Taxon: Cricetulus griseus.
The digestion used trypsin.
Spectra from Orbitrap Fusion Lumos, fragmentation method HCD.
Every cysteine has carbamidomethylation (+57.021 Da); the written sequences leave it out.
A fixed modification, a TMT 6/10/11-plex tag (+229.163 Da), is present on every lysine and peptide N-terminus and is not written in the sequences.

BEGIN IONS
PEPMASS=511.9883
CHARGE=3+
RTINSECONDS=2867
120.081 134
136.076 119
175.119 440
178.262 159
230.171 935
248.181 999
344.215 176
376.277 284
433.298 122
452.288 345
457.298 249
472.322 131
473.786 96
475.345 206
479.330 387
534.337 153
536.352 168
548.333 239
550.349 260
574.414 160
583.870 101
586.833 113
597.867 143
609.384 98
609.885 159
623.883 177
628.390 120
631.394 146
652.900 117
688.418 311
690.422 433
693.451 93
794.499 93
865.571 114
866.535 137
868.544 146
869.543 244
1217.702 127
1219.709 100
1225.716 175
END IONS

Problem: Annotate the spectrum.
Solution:
y1 +R	175.119
y4 +VFL	534.337
y5 +P	631.394
y8++ +TQK	609.384
b4++	452.288
b6++ +PV	550.349
b7++ +F	623.883
imm. F	120.081
cleaved tag	230.171

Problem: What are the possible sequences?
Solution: STQKPVFLR [high]

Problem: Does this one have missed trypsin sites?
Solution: None were missed.